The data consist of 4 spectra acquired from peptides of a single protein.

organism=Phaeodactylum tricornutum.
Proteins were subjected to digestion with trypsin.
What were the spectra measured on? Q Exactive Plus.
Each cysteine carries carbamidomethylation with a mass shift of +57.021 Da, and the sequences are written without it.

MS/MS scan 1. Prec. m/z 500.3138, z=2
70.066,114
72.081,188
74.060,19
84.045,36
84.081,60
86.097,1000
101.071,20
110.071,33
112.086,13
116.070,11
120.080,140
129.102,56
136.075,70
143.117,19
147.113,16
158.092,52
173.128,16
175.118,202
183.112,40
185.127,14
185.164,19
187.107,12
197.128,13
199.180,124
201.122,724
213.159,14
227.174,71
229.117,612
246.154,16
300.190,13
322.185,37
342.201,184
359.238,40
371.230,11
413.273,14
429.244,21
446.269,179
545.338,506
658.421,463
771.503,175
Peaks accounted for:
ion	m/z
imm V	72.08
imm L/I	86.10
imm R-NH3	112.09
y1-NH3	158.09
y1	175.12
internal-LA	185.13
internal-IV-CO	185.16
internal-VS	187.11
internal-LL-CO	199.18
a2	201.12
internal-IV	213.16
internal-LL	227.17
b2	229.12
y2	246.15
internal-IVS	300.19
b3	342.20
y3	359.24
internal-VSLA	371.23
internal-LIVS	413.27
y4-NH3	429.24
y4	446.27
y5	545.34
y6	658.42
y7	771.50
First choice: DLLIVSLAR
Probability correct: 99%

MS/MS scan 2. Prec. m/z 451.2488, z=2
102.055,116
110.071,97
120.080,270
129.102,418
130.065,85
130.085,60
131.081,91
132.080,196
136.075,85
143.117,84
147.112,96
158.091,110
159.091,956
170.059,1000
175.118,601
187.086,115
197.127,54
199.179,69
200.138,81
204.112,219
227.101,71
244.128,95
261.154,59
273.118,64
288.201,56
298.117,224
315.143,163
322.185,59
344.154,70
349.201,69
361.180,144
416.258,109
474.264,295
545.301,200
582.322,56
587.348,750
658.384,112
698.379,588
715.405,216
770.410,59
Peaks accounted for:
ion	m/z
y1-NH3	158.09
imm W	159.09
y1	175.12
y2-NH3	273.12
b2-NH3	298.12
b2	315.14
y3-NH3	344.15
y6-H2O^2+	349.20
y3	361.18
y4	474.26
y5	587.35
y6-NH3	698.38
y6	715.41
First choice: WQLIADR
Probability correct: 99%

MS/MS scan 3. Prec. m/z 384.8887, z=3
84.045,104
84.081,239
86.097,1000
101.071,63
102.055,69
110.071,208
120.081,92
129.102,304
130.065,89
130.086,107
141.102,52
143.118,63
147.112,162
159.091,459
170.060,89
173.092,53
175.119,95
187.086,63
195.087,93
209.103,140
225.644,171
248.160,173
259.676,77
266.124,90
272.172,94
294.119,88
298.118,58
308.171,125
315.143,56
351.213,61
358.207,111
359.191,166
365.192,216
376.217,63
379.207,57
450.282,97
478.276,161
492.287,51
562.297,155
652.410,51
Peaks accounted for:
ion	m/z
imm Q-NH3	84.05
imm K-NH3	84.08
imm L/I	86.10
imm Q	101.07
imm H	110.07
y1-H2O	129.10
y1-NH3	130.09
a2	143.12
y1	147.11
imm W	159.09
internal-HG	195.09
internal-AH	209.10
y2	248.16
internal-AHG	266.12
b3	308.17
internal-WQ	315.14
y3-H2O	358.21
y3-NH3	359.19
b4	365.19
y3	376.22
internal-AHGI	379.21
a5	450.28
b5	478.28
y4	562.30
First choice: VAHGILWQTK
Probability correct: 99%

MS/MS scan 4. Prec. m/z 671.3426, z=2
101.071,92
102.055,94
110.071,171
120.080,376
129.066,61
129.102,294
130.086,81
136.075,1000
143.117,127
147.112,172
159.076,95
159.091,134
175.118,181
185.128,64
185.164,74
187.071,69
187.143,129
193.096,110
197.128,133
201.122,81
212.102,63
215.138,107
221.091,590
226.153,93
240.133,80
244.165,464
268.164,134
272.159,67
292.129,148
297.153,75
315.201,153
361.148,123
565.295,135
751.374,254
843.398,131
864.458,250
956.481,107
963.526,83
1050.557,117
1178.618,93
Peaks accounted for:
ion	m/z
internal-GA-CO	101.07
internal-GA	129.07
y1-H2O	129.10
y1-NH3	130.09
imm Y	136.08
y1	147.11
internal-AS	159.08
imm W	159.09
a2	193.10
b2	221.09
y2-H2O	226.15
y2	244.17
b3	292.13
y3	315.20
b4-H2O	361.15
y5	565.30
y6	751.37
y7	864.46
y8	963.53
y9	1050.56
y11	1178.62
First choice: YGASVLWSYAPK
Probability correct: 99%

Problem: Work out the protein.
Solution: J domain-containing protein (PTTT1_LOCUS54256, A0A8J9XAK7).

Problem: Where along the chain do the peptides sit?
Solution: YGASVLWSYAPK (148-159), WQLIADR (185-191), DLLIVSLAR (291-299), VAHGILWQTK (304-313).

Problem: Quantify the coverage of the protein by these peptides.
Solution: That is 38 of 397 residues, so 10%.